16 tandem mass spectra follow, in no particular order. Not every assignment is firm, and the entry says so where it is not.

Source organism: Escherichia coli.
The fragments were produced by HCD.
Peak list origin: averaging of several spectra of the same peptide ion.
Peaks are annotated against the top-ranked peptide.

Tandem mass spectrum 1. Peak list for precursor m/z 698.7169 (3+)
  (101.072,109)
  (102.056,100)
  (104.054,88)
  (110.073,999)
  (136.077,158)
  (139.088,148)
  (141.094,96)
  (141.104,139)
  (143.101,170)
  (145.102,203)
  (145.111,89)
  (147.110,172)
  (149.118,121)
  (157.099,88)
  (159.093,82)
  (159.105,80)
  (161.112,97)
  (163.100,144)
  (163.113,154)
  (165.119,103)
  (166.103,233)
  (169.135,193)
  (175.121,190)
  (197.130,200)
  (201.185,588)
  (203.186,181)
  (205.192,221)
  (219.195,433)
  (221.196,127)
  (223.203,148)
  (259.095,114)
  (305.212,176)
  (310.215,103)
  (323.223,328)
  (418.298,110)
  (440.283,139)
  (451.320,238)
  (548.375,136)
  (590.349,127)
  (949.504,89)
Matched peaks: 451.32 -> y(1) +K[+304.2054], 548.38 -> y(2) +P, 590.35 -> b(3) +[+304.2054]-GID, 949.50 -> b(6) +MLD, 102.06 -> imm. E, 104.05 -> imm. M, 305.21 -> tag ion
Suggested sequence: [+304.2054]-GIDMLDAPVSGGEPK[+304.2054] (fairly confident)
Modified residues: an iTRAQ 8-plex tag on the N-terminus and an iTRAQ 8-plex tag on K15 | Matched intensity: 13% | Cleavages seen: 4 of 14 | From protein: 2-hydroxy-3-oxopropionate reductase (garR, P0ABQ2)

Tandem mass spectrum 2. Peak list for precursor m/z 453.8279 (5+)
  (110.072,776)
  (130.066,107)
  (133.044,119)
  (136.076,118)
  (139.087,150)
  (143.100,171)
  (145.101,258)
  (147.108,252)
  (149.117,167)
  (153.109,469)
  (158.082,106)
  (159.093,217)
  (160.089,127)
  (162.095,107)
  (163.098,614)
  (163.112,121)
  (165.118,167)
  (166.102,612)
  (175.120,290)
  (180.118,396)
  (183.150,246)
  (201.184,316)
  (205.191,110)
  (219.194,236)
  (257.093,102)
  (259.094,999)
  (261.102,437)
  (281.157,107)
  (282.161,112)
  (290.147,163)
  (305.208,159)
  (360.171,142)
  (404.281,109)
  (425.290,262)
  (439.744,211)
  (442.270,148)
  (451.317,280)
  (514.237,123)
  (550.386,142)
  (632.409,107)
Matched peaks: 175.12 -> y(1) +R, 290.15 -> y(2) +N[+0.9840], 514.24 -> y(4) +SH, 442.27 -> b(1) +[+304.2054]-H, 439.74 -> b(5)++, 110.07 -> imm. H, 159.09 -> imm. W, 305.21 -> tag ion
Suggested sequence: [+304.2054]-HIAHDFNDPLTWSHN[+0.9840]R (fairly confident)
Modified residues: an iTRAQ 8-plex tag on the N-terminus and deamidation on N15 | Matched intensity: 21% | Cleavages seen: 5 of 15 | From protein: Chaperone protein HtpG (htpG, P0A6Z3)

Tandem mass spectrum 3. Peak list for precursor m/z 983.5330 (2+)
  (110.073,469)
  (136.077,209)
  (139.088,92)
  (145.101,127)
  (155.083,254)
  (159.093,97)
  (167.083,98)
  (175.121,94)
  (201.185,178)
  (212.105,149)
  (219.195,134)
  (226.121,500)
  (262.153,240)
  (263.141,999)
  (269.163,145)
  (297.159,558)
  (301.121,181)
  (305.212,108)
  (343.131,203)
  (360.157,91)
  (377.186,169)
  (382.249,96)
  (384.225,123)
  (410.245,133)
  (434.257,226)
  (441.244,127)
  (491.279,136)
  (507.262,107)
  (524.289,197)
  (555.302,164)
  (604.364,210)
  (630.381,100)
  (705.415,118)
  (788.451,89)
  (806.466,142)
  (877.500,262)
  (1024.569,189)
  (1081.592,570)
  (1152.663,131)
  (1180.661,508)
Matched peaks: 263.14 -> y(2) +PF, 377.19 -> y(3) +N, 434.26 -> b(1) +[+304.2054]-E, 491.28 -> b(2) +G, 604.36 -> b(3) +I, 705.42 -> b(4) +T, 806.47 -> b(5) +T, 877.50 -> b(6) +A, 1024.57 -> b(7) +F, 1081.59 -> b(8) +G, 1180.66 -> b(9) +V, 360.16 -> y(3)-NH3, 788.45 -> b(5)-H2O, 1152.66 -> a(9), 155.08 -> PG internal, 212.11 -> NP internal, 226.12 -> PGA internal, 297.16 -> PGAA internal, 410.25 -> PGAAI internal, 524.29 -> PGAAIN internal, 305.21 -> tag ion
Suggested sequence: [+304.2054]-EGITTAFGVPGAAINPF (confident)
Modified residues: an iTRAQ 8-plex tag on the N-terminus | Matched intensity: 66% | Cleavages seen: 11 of 16 | From protein: Glyoxylate carboligase (gcl, P0AEP7)

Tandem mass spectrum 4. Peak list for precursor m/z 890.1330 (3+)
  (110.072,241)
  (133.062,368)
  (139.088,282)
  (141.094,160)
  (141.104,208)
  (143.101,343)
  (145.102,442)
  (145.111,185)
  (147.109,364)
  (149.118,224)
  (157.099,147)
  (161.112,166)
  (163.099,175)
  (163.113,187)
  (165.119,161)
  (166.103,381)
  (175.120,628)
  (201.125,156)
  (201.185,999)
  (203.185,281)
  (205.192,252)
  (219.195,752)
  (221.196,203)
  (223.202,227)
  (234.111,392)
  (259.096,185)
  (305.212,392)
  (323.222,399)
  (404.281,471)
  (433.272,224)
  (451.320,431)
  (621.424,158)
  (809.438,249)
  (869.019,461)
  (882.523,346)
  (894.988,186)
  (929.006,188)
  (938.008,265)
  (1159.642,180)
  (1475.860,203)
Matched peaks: 133.06 -> y(1) +N, 234.11 -> y(2) +T, 433.27 -> b(2) +[+304.2054]-AG, 809.44 -> b(15)++, 938.01 -> b(18)++ +LGS, 929.01 -> b(18)-H2O++, 305.21 -> tag ion
Suggested sequence: [+304.2054]-AGSATVRPTEGAGGTLGSLGGFSVTN (tentative)

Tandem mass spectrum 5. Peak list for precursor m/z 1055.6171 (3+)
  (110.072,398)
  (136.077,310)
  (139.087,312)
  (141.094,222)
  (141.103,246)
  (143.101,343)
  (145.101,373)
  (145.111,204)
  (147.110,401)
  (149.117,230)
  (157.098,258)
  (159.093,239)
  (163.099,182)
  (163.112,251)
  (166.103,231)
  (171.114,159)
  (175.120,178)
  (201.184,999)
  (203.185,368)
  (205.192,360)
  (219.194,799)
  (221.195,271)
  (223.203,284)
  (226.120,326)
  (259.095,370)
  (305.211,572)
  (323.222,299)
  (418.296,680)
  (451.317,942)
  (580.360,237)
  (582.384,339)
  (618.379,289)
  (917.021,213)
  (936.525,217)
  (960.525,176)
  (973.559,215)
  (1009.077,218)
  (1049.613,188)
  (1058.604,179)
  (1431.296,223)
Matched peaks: 451.32 -> y(1) +K[+304.2054], 580.36 -> y(2) +E, 936.53 -> y(5) +ENL, 1049.61 -> y(6) +I, 418.30 -> b(1) +[+304.2054]-I, 618.38 -> b(3) +AE, 582.38 -> b(5)++ +LK[+304.2054], 917.02 -> b(12)++, 973.56 -> b(13)++ +L, 1009.08 -> b(14)++ +A, 1058.60 -> b(15)++ +V, 226.12 -> GPA internal, 305.21 -> tag ion
Suggested sequence: [+304.2054]-IAELK[+304.2054]PEMSGPALAVIENLEK[+304.2054] (confident)
Modified residues: an iTRAQ 8-plex tag on the N-terminus, an iTRAQ 8-plex tag on K5 and an iTRAQ 8-plex tag on K21 | Matched intensity: 35% | Cleavages seen: 10 of 20 | From protein: Protein FdhE (fdhE, P13024)

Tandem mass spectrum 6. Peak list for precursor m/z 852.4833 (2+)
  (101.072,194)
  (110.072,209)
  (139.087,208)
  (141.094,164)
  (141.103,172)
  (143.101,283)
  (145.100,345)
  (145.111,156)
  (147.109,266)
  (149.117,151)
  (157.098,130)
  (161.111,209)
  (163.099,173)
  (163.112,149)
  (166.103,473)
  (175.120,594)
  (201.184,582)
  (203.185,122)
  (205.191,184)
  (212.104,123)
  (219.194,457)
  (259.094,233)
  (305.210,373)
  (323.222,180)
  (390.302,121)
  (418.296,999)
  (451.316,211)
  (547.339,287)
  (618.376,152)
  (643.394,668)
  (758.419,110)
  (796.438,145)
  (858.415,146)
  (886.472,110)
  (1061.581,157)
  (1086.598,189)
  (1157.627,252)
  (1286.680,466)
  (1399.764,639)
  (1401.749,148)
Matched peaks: 175.12 -> y(1) +R, 643.39 -> y(6), 758.42 -> y(7) +D, 886.47 -> y(8) +Q, 1086.60 -> y(10) +SL, 1157.63 -> y(11) +A, 1286.68 -> y(12) +E, 418.30 -> b(1) +[+304.2054]-I, 547.34 -> b(2) +E, 618.38 -> b(3) +A, 1061.58 -> b(7), 1399.76 -> b(11)-NH3, 390.30 -> a(1), 157.10 -> VG internal, 101.07 -> imm. Q, 305.21 -> tag ion
Suggested sequence: [+304.2054]-IEASLQDVGAQIR (confident)
Modified residues: an iTRAQ 8-plex tag on the N-terminus | Matched intensity: 50% | Cleavages seen: 7 of 12 | From protein: Regulatory ATPase RavA (ravA, P31473)

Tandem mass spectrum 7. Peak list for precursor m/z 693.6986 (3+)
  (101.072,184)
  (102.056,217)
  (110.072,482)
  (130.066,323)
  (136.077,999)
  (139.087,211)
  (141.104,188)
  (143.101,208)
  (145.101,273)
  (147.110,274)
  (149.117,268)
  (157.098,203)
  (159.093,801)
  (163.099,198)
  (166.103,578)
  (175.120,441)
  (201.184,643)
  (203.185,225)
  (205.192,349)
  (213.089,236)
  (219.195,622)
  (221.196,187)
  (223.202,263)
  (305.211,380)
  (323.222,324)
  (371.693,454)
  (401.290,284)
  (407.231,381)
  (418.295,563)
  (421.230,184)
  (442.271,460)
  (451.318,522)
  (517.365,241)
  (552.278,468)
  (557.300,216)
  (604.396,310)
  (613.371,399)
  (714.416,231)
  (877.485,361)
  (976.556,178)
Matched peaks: 175.12 -> y(1) +R, 401.29 -> y(3) +IL, 613.37 -> y(5) +PD, 714.42 -> y(6) +T, 877.49 -> y(7) +Y, 976.56 -> y(8) +V, 442.27 -> b(1) +[+304.2054]-H, 557.30 -> b(2) +N[+0.9840], 371.69 -> b(4)++ +QG, 421.23 -> b(5)++ +V, 552.28 -> b(7)++ +FD, 101.07 -> imm. Q, 110.07 -> imm. H, 136.08 -> imm. Y, 305.21 -> tag ion
Suggested sequence: [+304.2054]-HN[+0.9840]QGVFDVYTPDILR (confident)
Modified residues: an iTRAQ 8-plex tag on the N-terminus and deamidation on N2 | Matched intensity: 40% | Cleavages seen: 10 of 14 | From protein: Formate acetyltransferase 1 (pflB, P09373)

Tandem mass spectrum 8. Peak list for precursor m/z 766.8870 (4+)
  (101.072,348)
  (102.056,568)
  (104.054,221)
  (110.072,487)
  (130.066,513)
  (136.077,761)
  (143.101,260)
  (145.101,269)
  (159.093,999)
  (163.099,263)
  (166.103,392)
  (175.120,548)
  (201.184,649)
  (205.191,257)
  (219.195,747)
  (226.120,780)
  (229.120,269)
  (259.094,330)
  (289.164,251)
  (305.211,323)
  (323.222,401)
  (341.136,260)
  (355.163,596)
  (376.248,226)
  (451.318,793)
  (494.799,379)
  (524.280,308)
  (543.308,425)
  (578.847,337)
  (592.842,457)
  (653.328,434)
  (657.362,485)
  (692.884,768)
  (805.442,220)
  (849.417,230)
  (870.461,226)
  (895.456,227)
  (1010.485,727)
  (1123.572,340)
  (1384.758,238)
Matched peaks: 175.12 -> y(1) +R, 289.16 -> y(2) +N, 849.42 -> b(5), 524.28 -> y(6)-NH3++, 102.06 -> imm. E, 136.08 -> imm. Y, 159.09 -> imm. W, 305.21 -> tag ion
Suggested sequence: [+304.2054]-GDEWGFGWN[+0.9840]AGILYELDK[+304.2054]DNR (tentative)

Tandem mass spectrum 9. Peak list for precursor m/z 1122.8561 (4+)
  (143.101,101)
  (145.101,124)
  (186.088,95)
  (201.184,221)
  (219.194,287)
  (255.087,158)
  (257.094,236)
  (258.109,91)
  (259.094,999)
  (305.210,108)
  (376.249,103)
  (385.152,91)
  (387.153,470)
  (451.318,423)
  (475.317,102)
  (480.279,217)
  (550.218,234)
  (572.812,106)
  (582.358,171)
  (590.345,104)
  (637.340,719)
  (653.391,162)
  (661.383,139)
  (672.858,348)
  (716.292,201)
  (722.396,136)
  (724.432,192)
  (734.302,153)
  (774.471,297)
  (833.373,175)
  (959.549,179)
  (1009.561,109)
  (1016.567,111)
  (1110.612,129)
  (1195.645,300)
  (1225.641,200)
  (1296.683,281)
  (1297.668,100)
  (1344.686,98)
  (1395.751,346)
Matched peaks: 451.32 -> y(1) +K[+304.2054], 1195.65 -> y(17)++, 376.25 -> b(1) +[+304.2054]-A, 475.32 -> b(2) +V, 590.35 -> b(3) +D, 661.38 -> b(4) +A, 774.47 -> b(5) +I, 959.55 -> b(7) +NA, 1016.57 -> b(8) +G, 305.21 -> tag ion
Suggested sequence: [+304.2054]-AVDAINAGQEAVVVLDQTPFYAESGGQVGDK[+304.2054]GELK[+304.2054] (fairly confident)
Modified residues: an iTRAQ 8-plex tag on the N-terminus, an iTRAQ 8-plex tag on K31 and an iTRAQ 8-plex tag on K35 | Matched intensity: 21% | Cleavages seen: 9 of 34 | From protein: Alanine--tRNA ligase (alaS, P00957)

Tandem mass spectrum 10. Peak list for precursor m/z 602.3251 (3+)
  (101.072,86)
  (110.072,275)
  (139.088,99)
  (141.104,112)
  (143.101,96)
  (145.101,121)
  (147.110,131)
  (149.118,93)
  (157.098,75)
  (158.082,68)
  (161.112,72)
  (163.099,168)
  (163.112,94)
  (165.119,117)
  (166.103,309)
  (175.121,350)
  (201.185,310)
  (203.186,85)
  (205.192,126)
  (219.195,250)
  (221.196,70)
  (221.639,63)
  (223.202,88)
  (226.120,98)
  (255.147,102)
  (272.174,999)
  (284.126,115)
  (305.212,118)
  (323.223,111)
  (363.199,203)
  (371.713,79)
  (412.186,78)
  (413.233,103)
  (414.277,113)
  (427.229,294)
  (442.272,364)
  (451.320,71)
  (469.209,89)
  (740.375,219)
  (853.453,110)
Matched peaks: 175.12 -> y(1) +R, 272.17 -> y(2) +P, 740.38 -> y(6), 442.27 -> b(1) +[+304.2054]-H, 221.64 -> b(1)++, 363.20 -> b(4)++ +PAD, 853.45 -> b(5) +Q, 427.23 -> b(5)++, 255.15 -> y(2)-NH3, 414.28 -> a(1), 226.12 -> PQ internal, 284.13 -> PAD internal, 412.19 -> PADQ internal, 469.21 -> PQQD internal, 101.07 -> imm. Q, 110.07 -> imm. H, 305.21 -> tag ion
Suggested sequence: [+304.2054]-HPADQVIPQQDPR (confident)
Modified residues: an iTRAQ 8-plex tag on the N-terminus | Matched intensity: 56% | Cleavages seen: 6 of 12 | From protein: 5'/3'-nucleotidase SurE (surE, P0A840)

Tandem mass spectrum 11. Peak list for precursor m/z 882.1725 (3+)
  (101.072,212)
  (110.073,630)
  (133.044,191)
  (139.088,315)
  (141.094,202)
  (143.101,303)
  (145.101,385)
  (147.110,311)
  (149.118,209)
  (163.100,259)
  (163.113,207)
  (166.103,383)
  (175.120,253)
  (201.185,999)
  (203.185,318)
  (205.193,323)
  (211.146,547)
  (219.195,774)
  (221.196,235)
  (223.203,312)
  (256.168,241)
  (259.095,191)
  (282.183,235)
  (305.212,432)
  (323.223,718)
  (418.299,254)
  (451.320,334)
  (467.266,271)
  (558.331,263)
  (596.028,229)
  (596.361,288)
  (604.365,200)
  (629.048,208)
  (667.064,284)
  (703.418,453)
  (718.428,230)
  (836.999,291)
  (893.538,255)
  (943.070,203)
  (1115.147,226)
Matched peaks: 703.42 -> b(7)++, 837.00 -> b(10)++ +PVA, 893.54 -> b(11)++ +L, 943.07 -> b(12)++ +V, 101.07 -> imm. Q, 110.07 -> imm. H, 305.21 -> tag ion
Suggested sequence: [+304.2054]-FQQAGHK[+304.2054]PVALVGGATGLIGD (tentative)

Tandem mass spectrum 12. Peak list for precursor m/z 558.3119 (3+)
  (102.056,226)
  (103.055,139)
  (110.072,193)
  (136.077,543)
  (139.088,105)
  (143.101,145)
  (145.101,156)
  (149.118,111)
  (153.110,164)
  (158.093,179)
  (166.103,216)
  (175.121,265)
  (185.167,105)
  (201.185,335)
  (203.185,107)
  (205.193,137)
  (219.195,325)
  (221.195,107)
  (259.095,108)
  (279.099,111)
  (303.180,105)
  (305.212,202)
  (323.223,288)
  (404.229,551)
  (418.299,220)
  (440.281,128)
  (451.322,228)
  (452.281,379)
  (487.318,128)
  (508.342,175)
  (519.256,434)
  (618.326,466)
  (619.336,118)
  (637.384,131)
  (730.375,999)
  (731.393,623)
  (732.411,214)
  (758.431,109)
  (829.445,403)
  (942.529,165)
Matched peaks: 175.12 -> y(1) +R, 303.18 -> y(3) +AG, 404.23 -> y(4) +T, 519.26 -> y(5) +D, 618.33 -> y(6) +V, 452.28 -> b(1) +[+304.2054]-F, 730.38 -> b(3) +YD, 829.45 -> b(4) +V, 942.53 -> b(5) +L, 158.09 -> y(1)-NH3, 279.10 -> YD internal, 136.08 -> imm. Y, 305.21 -> tag ion, 619.34 -> y(6) iso1
Suggested sequence: [+304.2054]-FYDVLLVDTAGR (confident)
Modified residues: an iTRAQ 8-plex tag on the N-terminus | Matched intensity: 50% | Cleavages seen: 9 of 11 | From protein: Signal recognition particle protein (ffh, P0AGD7)

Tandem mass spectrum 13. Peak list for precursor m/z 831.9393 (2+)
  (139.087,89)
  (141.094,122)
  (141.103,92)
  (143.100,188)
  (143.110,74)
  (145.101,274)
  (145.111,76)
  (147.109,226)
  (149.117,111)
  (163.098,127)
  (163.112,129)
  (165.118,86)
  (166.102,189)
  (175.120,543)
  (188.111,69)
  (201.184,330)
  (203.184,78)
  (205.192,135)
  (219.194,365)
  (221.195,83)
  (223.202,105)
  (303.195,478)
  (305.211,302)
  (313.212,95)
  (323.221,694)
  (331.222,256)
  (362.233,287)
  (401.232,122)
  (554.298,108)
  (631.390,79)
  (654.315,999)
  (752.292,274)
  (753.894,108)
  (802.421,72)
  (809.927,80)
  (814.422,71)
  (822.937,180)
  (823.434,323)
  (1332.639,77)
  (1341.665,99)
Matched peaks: 175.12 -> y(1) +R, 331.22 -> y(2) +R, 362.23 -> b(1) +[+304.2054]-G, 1332.64 -> b(10), 313.21 -> y(2)-H2O, 822.94 -> prec-H2O++, 823.43 -> prec-NH3++, 305.21 -> tag ion
Suggested sequence: [+304.2054]-GPGETQLETDRR (fairly confident)
Modified residues: an iTRAQ 8-plex tag on the N-terminus | Matched intensity: 25% | Cleavages seen: 3 of 11 | From protein: GTPase HflX (hflX, P25519)

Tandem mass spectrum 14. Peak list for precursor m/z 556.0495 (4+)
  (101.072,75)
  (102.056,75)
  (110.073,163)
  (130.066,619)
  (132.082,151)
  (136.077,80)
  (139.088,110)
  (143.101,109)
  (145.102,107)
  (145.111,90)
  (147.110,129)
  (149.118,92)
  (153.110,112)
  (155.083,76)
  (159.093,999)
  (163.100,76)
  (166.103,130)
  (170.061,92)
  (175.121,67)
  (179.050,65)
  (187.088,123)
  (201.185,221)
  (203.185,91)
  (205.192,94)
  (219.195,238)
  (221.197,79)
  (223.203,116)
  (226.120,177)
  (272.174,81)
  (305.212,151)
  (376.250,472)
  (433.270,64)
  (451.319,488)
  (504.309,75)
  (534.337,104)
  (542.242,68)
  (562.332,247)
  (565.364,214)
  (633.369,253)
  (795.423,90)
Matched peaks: 451.32 -> y(1) +K[+304.2054], 565.36 -> y(2) +N, 376.25 -> b(1) +[+304.2054]-A, 562.33 -> b(2) +W, 633.37 -> b(3) +A, 534.34 -> a(2), 155.08 -> PG internal, 226.12 -> PQ internal, 542.24 -> PGWNS internal, 101.07 -> imm. Q, 159.09 -> imm. W, 305.21 -> tag ion
Suggested sequence: [+304.2054]-AWAPGWNSPQAWNK[+304.2054] (fairly confident)
Modified residues: an iTRAQ 8-plex tag on the N-terminus and an iTRAQ 8-plex tag on K14 | Matched intensity: 48% | Cleavages seen: 5 of 13 | From protein: NADH-quinone oxidoreductase subunit G (nuoG, P33602)

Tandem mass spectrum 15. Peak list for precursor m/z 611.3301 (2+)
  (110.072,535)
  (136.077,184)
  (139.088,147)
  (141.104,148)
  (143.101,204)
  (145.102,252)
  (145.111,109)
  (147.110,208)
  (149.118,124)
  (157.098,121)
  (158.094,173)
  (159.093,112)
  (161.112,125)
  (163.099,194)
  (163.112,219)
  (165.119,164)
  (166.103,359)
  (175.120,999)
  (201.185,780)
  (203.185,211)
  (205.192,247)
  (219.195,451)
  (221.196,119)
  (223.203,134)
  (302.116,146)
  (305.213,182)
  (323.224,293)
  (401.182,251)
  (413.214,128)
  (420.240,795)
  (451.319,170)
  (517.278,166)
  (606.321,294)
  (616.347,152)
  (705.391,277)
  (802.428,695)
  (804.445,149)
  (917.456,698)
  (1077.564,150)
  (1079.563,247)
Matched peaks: 175.12 -> y(1) +R, 517.28 -> y(4) +VNE, 616.35 -> y(5) +V, 802.43 -> y(6) +W, 420.24 -> b(1) +[+304.2054]-D, 606.32 -> b(2) +W, 705.39 -> b(3) +V, 158.09 -> y(1)-NH3, 401.18 -> y(3)-NH3, 159.09 -> imm. W, 305.21 -> tag ion
Suggested sequence: [+304.2054]-DWVVNER (confident)
Modified residues: an iTRAQ 8-plex tag on the N-terminus | Matched intensity: 37% | Cleavages seen: 4 of 6 | From protein: Periplasmic oligopeptide-binding protein OppA (oppA, P23843)

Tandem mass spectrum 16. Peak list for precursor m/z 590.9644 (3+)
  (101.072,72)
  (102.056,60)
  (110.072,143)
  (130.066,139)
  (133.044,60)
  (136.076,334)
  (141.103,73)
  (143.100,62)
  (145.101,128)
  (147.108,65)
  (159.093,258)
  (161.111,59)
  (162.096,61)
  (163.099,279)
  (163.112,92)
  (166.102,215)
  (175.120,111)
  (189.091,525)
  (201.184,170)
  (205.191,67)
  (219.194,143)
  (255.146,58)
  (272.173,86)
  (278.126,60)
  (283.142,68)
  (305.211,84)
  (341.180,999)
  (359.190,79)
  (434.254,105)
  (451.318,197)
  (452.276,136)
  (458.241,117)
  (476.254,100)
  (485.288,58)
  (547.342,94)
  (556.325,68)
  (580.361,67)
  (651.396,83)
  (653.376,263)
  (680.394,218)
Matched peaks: 175.12 -> y(1) +R, 272.17 -> y(2) +P, 485.29 -> y(4) +NV, 556.33 -> y(5) +A, 653.38 -> y(6) +P, 452.28 -> b(1) +[+304.2054]-F, 680.39 -> b(3) +LD, 255.15 -> y(2)-NH3, 283.14 -> PAN internal, 133.04 -> imm. C(cam), 136.08 -> imm. Y, 305.21 -> tag ion
Suggested sequence: [+304.2054]-FLDYC[+57.0215]DPANVPR (confident)
Modified residues: an iTRAQ 8-plex tag on the N-terminus and carbamidomethylation on C5 | Matched intensity: 25% | Cleavages seen: 7 of 11 | From protein: Uncharacterized HTH-type transcriptional regulator YeiE (yeiE, P0ACR4)